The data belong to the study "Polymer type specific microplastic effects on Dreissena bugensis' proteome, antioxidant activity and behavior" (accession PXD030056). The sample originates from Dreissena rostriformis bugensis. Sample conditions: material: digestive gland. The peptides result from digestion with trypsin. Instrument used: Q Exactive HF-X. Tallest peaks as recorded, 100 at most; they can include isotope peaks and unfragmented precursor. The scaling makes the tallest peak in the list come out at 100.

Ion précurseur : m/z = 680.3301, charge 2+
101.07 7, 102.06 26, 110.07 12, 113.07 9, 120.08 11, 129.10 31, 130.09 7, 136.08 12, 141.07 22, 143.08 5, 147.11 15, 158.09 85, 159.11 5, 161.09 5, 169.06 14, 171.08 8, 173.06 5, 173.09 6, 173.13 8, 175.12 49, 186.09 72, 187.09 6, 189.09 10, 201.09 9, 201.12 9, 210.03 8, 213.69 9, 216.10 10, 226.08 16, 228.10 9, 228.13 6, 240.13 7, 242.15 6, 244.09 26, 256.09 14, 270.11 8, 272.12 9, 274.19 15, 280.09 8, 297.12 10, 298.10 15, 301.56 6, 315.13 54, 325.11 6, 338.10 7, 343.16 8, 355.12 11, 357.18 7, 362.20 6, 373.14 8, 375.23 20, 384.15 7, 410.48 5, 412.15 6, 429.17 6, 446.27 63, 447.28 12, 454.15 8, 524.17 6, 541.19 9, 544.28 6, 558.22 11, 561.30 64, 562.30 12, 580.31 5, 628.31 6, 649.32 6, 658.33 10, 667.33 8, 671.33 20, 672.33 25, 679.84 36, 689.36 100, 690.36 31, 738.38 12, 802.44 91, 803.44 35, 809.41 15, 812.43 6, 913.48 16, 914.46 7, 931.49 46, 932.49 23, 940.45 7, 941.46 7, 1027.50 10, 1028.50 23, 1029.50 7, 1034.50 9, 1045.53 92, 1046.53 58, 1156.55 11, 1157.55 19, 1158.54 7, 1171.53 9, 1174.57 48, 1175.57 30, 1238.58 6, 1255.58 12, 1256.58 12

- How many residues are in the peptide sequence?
  Number of residues: 12.

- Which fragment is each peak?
  * 175.12 = y1
* 274.19 = y2
* 375.23 = y3
* 446.27 = y4
* 561.30 = y5
* 689.36 = y6
* 802.44 = y7
* 931.49 = y8
* 1045.53 = y9
* 1174.57 = y10
* 186.09 = b2
* 315.13 = b3
* 429.17 = b4
* 558.22 = b5
* 544.28 = y5-NH3
* 672.33 = y6-NH3
* 913.48 = y8-H2O
* 914.46 = y8-NH3
* 1028.50 = y9-NH3
* 1156.55 = y10-H2O
* 1157.55 = y10-NH3
* 169.06 = b2-NH3
* 297.12 = b3-H2O
* 298.10 = b3-NH3
* 412.15 = b4-NH3
* 541.19 = b5-NH3
* 158.09 = a2
* 671.33 = parent-H2O^2+
* 173.09 = int. AT
* 173.13 = int. TV-CO
* 201.09 = int. AE
* 201.12 = int. TV
* 216.10 = int. EN-CO
* 226.08 = int. EN-H2O
* 242.15 = int. LQ
* 244.09 = int. EN
* 355.12 = int. ENE-H2O
* 357.18 = int. NEL
* 373.14 = int. ENE
* 101.07 = imm(Q)
* 102.06 = imm(E)
* 187.09 = b2 M+1
* 447.28 = y4 M+1
* 562.30 = y5 M+1
* 690.36 = y6 M+1
* 803.44 = y7 M+1
* 932.49 = y8 M+1
* 1029.50 = y9-NH3 M+1
* 1046.53 = y9 M+1
* 1175.57 = y10 M+1

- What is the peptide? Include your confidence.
  - NAENELQDATVR (prob. 0.99)

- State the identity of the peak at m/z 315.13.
  The m/z 315.13 peak is b3, meaning the first 3 residues (NAE), charge 1+.

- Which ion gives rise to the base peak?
  m/z 689.36 is identified as y6, representing the last 6 residues (QDATVR), charge 1+.

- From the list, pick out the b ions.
  b2, b3, b4 and b5.

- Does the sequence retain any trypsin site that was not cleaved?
  Missed cleavages: none.